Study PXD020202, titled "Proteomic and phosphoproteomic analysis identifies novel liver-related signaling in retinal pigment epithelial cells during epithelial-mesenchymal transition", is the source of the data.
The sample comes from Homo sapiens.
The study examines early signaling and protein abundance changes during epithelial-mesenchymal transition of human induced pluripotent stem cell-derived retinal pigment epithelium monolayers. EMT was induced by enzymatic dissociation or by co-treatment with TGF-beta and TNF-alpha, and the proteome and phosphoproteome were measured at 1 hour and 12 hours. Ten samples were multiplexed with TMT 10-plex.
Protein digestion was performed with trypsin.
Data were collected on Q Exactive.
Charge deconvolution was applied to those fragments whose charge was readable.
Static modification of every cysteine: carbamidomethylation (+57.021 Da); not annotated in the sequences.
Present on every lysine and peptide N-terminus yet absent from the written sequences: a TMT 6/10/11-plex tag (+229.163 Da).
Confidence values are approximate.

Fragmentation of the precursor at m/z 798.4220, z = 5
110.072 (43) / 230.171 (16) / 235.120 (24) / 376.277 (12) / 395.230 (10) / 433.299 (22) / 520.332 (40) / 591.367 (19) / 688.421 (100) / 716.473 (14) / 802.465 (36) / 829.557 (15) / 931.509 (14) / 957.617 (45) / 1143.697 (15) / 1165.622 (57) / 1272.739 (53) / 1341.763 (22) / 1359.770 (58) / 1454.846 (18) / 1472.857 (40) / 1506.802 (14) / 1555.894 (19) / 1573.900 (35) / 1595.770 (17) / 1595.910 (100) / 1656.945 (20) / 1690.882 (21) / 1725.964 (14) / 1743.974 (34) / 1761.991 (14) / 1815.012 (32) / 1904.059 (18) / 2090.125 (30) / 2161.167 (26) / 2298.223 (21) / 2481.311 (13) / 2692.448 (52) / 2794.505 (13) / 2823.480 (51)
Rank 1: KEIQWESLTTSAAEGAHPSPLMPHENPASGK (confidence 0.99)
Elemental formula: C167[13C]12H282N43[15N]3O54S
Precursor mass error: -0.8 ppm
Share of listed intensity explained: 87%
Bond coverage: 23 of 30
Species: Homo sapiens
Observed mass: 3987.074 Da
Stretches of unproven order: K1-E2, T10-S11, E14-G15, P18-S19, P20-L21, P23-H24
Annotation:
110.072 (43) <immonium H> / 230.171 (16) <cleaved tag> / 235.120 (24) <int. HP> / 376.277 (12) <y1> / 395.230 (10) <int. PSPL> / 433.299 (22) <y2> / 520.332 (40) <y3> / 591.367 (19) <y4> / 688.421 (100) <y5> / 716.473 (14) <b2> / 802.465 (36) <y6> / 829.557 (15) <b3> / 931.509 (14) <y7> / 957.617 (45) <b4> / 1143.697 (15) <b5> / 1165.622 (57) <y9> / 1272.739 (53) <b6> / 1341.763 (22) <b7-H2O> / 1359.770 (58) <b7> / 1454.846 (18) <b8-H2O> / 1472.857 (40) <b8> / 1506.802 (14) <y12> / 1555.894 (19) <b9-H2O> / 1573.900 (35) <b9> / 1595.770 (17) <?> / 1595.910 (100) <?> / 1656.945 (20) <b10-H2O> / 1690.882 (21) <y14> / 1725.964 (14) <?> / 1743.974 (34) <b11-H2O> / 1761.991 (14) <b11> / 1815.012 (32) <b12-H2O> / 1904.059 (18) <b13> / 2090.125 (30) <b15> / 2161.167 (26) <b16> / 2298.223 (21) <b17> / 2481.311 (13) <?> / 2692.448 (52) <b21> / 2794.505 (13) <?> / 2823.480 (51) <b22>